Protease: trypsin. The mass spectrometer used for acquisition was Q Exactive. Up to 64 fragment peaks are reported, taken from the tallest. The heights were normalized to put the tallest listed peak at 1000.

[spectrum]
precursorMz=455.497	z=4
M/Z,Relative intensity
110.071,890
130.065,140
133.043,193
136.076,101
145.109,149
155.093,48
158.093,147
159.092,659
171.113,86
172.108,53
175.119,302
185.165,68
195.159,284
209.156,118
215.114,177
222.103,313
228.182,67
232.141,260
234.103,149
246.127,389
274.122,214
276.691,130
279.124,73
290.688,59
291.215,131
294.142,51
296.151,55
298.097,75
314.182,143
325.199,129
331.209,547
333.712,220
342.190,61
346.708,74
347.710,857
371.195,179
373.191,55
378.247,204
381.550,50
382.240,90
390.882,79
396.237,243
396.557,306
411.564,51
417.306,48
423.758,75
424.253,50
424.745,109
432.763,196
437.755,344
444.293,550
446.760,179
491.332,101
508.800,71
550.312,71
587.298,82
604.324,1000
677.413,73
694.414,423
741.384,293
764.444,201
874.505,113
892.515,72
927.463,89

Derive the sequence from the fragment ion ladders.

Converting the precursor at m/z 455.497 (4+) to neutral mass gives 1817.959 Da.

Starting from water plus a proton (19.018), the y series reads from the C-terminus:
y1 175.119: +156.101 = R
y2 232.141: +57.022 = G
y3 331.209: +99.068 = V
y4 444.293: +113.084 = L/I
y5 604.324: +160.031 = C(+57.02)
y6 741.384: +137.060 = H
y7 927.463: +186.079 = W
Remainder from the last y ion to MH+: 891.50 = unidentified residues

The b-ion series, read from the N-terminus, with a start of 1.007 (one proton):
b1 417.306: +416.299 = K(+144.10) with the terminal +144.10
b3 694.414: +277.108 = perhaps N + Y (order unknown)
b5 892.515: +198.101 = perhaps P + T (order unknown)

Reading, N- to C-terminus: [iTRAQ4plex]-K[iTRAQ4plex][277.108][198.101]WHC[Carbamidomethyl]LVGR (unresolved stretches are given as masses). L = Leu or Ile.

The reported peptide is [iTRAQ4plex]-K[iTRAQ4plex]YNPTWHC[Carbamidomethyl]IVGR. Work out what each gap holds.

277.108: YN, 277.106 by calculation
198.101: PT, 198.100 by calculation
Calculated mass 1817.960 Da; observed 1817.959 Da.

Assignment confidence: 99%
Fragment assignments: 110.07 immonium H; 133.04 immonium C(cam); 136.08 immonium Y; 145.11 whole tag; 158.09 y1-NH3; 159.09 immonium W; 175.12 y1; 209.16 b1++; 215.11 y2-NH3; 232.14 y2; 246.13 int. C[Carbamidomethyl]I-CO; 274.12 int. C[Carbamidomethyl]I; 290.69 b2++; 298.10 int. HC[Carbamidomethyl]; 314.18 y3-NH3; 331.21 y3; 347.71 b3++; 371.20 y6++; 373.19 int. C[Carbamidomethyl]IV; 396.24 b4++; 417.31 b1; 437.76 b5-H2O++; 444.29 y4; 446.76 b5++; 587.30 y5-NH3; 604.32 y5; 694.41 b3; 741.38 y6; 874.51 b5-H2O; 892.52 b5; 927.46 y7